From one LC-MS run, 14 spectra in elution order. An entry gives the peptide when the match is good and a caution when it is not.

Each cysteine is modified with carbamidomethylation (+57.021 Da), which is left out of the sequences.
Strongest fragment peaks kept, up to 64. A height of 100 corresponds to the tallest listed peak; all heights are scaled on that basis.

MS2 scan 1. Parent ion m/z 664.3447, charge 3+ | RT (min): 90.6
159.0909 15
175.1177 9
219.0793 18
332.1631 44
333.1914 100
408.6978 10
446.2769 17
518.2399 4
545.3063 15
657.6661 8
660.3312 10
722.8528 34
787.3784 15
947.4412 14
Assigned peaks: -
Rank 1: no confident match

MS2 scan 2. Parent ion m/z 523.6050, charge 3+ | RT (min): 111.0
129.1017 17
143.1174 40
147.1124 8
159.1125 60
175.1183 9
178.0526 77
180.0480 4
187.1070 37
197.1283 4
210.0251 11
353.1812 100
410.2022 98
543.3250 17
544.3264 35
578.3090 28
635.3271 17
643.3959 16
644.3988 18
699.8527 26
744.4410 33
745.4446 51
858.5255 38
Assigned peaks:
143.1174 → a2
578.3090 → y9++
699.8527 → y11++
635.3271 → y10++
175.1183 → y1
Rank 1: GLENPLDREEQIR (90%)
Chemical formula: C65H109N21O24
Intensity explained: 16%
Bond coverage: 4 of 12
Residues whose order the peaks leave open: G1-L2, P5-I12

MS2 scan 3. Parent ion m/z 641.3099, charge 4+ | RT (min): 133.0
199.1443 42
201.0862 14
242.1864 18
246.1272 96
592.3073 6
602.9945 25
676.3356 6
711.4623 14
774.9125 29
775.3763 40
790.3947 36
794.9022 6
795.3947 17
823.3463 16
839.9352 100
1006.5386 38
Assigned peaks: -
Rank 1: no confident match

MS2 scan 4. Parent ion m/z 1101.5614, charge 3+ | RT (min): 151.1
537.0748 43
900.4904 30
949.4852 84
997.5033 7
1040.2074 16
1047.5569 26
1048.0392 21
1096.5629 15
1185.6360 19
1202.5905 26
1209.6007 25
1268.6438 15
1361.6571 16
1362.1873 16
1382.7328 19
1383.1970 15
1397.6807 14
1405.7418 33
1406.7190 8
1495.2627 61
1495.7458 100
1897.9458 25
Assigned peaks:
949.4852 → y18++
1495.2627 → y28++
1405.7418 → b13
900.4904 → y8
1202.5905 → y23-NH3++
1047.5569 → y20++
1209.6007 → b11
1897.9458 → y18
1185.6360 → y11
1361.6571 → y25++
1268.6438 → y24++
Rank 1: GQKPVAWDQQAPVPAACQGKGDLPVLQQMGK (60%)

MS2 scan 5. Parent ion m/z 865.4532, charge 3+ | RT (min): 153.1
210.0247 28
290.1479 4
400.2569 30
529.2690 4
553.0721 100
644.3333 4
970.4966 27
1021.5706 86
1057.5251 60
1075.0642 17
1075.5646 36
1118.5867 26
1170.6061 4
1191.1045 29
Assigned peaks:
1057.5251 → y9
1075.5646 → y19++ isotope
970.4966 → y8
1118.5867 → y20++
1075.0642 → y19++
1170.6061 → y10
529.2690 → y9++
644.3333 → y5
290.1479 → y2
Rank 1: LTGSSGPQNLELNLISPTQPEKDR (90%)
Chemical formula: C110H184N32O40
Intensity explained: 40%
Bond coverage: 7 of 23
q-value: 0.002
Residues whose order the peaks leave open: L1-S4, G6-L14, P17-Q19, P20-K22, D23-R24

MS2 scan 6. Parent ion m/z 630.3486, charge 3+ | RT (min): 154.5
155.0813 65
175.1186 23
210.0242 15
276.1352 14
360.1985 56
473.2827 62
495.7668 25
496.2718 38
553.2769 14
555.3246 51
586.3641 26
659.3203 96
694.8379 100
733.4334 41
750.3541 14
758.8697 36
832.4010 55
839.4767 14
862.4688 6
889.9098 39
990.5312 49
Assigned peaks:
473.2827 → y4
360.1985 → y3
555.3246 → b5
733.4334 → y6
586.3641 → y5
175.1186 → y1
839.4767 → b9
862.4688 → y7
Rank 1: RLVADIGGGSTEFIIGQR (90%)
Chemical formula: C82H137N25O26
Intensity explained: 33%
Bond coverage: 8 of 17
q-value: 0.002
Residues whose order the peaks leave open: R1-D5, I6-G9, S10-T11, G16-Q17

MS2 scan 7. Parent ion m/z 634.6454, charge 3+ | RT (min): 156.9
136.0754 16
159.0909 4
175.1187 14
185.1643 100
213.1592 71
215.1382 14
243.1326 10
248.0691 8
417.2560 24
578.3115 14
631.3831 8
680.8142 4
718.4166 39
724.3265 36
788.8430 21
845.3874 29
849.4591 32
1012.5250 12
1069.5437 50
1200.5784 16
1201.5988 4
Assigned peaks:
185.1643 → a2
213.1592 → b2
1069.5437 → y10
718.4166 → y7
724.3265 → y13++
849.4591 → y8
845.3874 → y15++
417.2560 → y4
788.8430 → y14++
1200.5784 → y11
136.0754 → Y immonium
215.1382 → internal TL
175.1187 → y1
1012.5250 → y9
243.1326 → internal LE
631.3831 → y6
248.0691 → internal SC
680.8142 → y12++
Rank 1: VLLESCMGYMSTLGGKR (99%)
Chemical formula: C80H136N22O25S3
Intensity explained: 96%
Bond coverage: 12 of 16
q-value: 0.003
Residues whose order the peaks leave open: V1-L2, T12-L13, G14-K16

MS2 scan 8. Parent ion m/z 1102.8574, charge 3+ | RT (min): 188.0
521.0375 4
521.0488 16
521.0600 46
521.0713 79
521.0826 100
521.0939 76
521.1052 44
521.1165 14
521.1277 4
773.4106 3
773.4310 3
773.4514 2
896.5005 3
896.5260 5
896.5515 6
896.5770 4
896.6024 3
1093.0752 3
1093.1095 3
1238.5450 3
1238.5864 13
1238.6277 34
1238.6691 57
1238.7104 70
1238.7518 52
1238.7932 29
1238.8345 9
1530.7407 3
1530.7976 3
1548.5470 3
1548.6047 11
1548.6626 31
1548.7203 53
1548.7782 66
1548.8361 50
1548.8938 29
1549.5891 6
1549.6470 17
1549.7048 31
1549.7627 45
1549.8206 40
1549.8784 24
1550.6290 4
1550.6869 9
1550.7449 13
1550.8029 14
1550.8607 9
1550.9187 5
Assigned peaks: -
Rank 1: no confident match

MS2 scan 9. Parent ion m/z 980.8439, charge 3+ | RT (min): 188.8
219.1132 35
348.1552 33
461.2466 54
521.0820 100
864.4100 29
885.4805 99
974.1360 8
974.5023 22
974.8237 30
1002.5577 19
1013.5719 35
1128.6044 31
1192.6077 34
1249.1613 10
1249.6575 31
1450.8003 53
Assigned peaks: -
Rank 1: not identified

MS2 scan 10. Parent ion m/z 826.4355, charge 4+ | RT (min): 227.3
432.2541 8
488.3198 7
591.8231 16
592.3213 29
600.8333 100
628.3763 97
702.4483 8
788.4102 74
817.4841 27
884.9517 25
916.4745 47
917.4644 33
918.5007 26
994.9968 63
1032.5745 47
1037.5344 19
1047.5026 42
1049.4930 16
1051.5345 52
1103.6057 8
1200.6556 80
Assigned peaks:
600.8333 → y11++
1200.6556 → y11
994.9968 → b19++
1051.5345 → b20++
916.4745 → y17-NH3++
1032.5745 → y9
592.3213 → y11-NH3++
817.4841 → y7
884.9517 → b17++
591.8231 → y11-H2O++
702.4483 → y6
1103.6057 → y10
488.3198 → y4
Rank 1: NALDKLEGFASLHGPAFYGLPANTDTITLVR as its M+1 isotope (90%)
Chemical formula: C150H233N39O45
Intensity explained: 62%
Bond coverage: 8 of 30
Residues whose order the peaks leave open: N1-F17, Y18-G19, N23-T24, T26-I27, T28-R31

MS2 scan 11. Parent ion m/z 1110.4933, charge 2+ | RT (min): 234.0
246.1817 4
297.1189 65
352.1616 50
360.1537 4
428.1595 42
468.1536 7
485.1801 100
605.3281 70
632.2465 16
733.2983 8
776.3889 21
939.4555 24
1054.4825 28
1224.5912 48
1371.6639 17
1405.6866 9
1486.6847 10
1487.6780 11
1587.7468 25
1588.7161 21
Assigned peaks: -
Rank 1: unassigned

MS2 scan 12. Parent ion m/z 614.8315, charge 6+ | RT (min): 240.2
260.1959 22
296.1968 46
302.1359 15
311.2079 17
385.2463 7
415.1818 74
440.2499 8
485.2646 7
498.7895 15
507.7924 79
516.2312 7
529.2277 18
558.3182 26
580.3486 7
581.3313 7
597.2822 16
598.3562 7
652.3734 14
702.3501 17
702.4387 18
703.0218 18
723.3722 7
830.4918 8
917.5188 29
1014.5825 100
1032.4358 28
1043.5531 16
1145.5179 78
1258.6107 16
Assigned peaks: -
Rank 1: none found

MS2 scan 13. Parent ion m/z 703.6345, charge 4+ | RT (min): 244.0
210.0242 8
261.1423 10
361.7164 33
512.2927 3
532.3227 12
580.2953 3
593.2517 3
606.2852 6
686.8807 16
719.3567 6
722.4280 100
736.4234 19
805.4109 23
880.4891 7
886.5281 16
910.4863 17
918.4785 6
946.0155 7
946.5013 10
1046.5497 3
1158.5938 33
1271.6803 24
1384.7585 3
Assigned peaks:
722.4280 → y6-NH3
361.7164 → y6-NH3++
886.5281 → y7
Rank 1: VFQTVFGMIMTLLIAMEFKHSIVR (45%)

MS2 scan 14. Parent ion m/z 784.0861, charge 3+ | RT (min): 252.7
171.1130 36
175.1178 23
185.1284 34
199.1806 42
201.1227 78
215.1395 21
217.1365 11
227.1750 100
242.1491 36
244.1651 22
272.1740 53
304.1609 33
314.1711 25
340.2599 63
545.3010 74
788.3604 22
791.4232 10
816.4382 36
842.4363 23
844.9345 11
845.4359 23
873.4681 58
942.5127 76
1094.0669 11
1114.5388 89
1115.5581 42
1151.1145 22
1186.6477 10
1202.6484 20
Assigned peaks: -
Rank 1: unidentified

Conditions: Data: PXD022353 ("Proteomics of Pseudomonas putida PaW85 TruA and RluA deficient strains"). The sample was taken from Pseudomonas putida KT2440. The sample: strain: PaW85 (KT2440 isogenic); material: whole cells; genotype: wild type; medium: M9 glucose + casamino acids; time: mid-log phase. The sample was digested using trypsin. Acquired on LTQ Orbitrap XL.